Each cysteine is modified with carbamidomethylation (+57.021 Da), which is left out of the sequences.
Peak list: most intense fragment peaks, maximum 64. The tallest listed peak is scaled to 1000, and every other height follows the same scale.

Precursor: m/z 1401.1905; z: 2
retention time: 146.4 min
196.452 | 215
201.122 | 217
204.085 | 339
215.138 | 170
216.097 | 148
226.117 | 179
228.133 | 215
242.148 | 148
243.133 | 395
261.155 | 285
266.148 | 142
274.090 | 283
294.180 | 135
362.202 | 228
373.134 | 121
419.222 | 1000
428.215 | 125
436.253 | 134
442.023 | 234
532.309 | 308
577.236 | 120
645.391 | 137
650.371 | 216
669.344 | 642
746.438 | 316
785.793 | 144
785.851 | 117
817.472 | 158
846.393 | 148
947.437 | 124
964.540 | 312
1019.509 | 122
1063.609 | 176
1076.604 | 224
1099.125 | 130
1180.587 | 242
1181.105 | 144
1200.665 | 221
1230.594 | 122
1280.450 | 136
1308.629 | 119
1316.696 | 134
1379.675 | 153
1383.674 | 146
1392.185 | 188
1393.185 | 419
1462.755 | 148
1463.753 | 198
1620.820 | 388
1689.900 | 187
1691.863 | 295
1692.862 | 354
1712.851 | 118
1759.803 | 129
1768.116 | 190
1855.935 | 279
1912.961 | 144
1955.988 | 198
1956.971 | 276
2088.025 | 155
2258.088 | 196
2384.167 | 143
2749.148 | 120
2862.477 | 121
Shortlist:
#1 LEVTTGNMTYAGTFDHVFATLIGTGGK (0.99)
Modified residues: none | Chemical formula: C125H193N31O40S | Error: -2.8 ppm | Share of listed intensity explained: 47% | Bond coverage: 18 of 26 | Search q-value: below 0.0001 | Source protein: Uncharacterized protein (LOC115573999, A0A671WVG5) | Location: 62-88 | Organism: Sparus aurata | Neutral mass: 2800.366 Da
Peak identities:
196.452 | 215 unassigned
201.122 | 217 internal VT
204.085 | 339 unassigned
215.138 | 170 a2
216.097 | 148 internal GTG
226.117 | 179 unassigned
228.133 | 215 unassigned
242.148 | 148 unassigned
243.133 | 395 b2
261.155 | 285 y3
266.148 | 142 unassigned
274.090 | 283 unassigned
294.180 | 135 unassigned
362.202 | 228 y4
373.134 | 121 unassigned
419.222 | 1000 y5
428.215 | 125 unassigned
436.253 | 134 unassigned
442.023 | 234 unassigned
532.309 | 308 y6
577.236 | 120 unassigned
645.391 | 137 y7
650.371 | 216 unassigned
669.344 | 642 unassigned
746.438 | 316 y8
785.793 | 144 unassigned
785.851 | 117 unassigned
817.472 | 158 y9
846.393 | 148 b8
947.437 | 124 b9
964.540 | 312 y10
1019.509 | 122 unassigned
1063.609 | 176 y11
1076.604 | 224 unassigned
1099.125 | 130 unassigned
1180.587 | 242 unassigned
1181.105 | 144 unassigned
1200.665 | 221 y12
1230.594 | 122 y24^2
1280.450 | 136 unassigned
1308.629 | 119 unassigned
1316.696 | 134 unassigned
1379.675 | 153 unassigned
1383.674 | 146 unassigned
1392.185 | 188 prec-H2O^2
1393.185 | 419 unassigned
1462.755 | 148 y14
1463.753 | 198 y14 M+1
1620.820 | 388 y16
1689.900 | 187 unassigned
1691.863 | 295 y17
1692.862 | 354 y17 M+1
1712.851 | 118 unassigned
1759.803 | 129 unassigned
1768.116 | 190 unassigned
1855.935 | 279 unassigned
1912.961 | 144 unassigned
1955.988 | 198 y19
1956.971 | 276 unassigned
2088.025 | 155 unassigned
2258.088 | 196 y22
2384.167 | 143 unassigned
2749.148 | 120 unassigned
2862.477 | 121 unassigned

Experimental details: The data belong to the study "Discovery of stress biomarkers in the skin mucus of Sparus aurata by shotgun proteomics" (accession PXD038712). Taxonomy: Sparus aurata. Experimental condition: material: skin mucus; treatment: hypoxia. Proteins were subjected to digestion with trypsin. The peptides were measured on Q Exactive.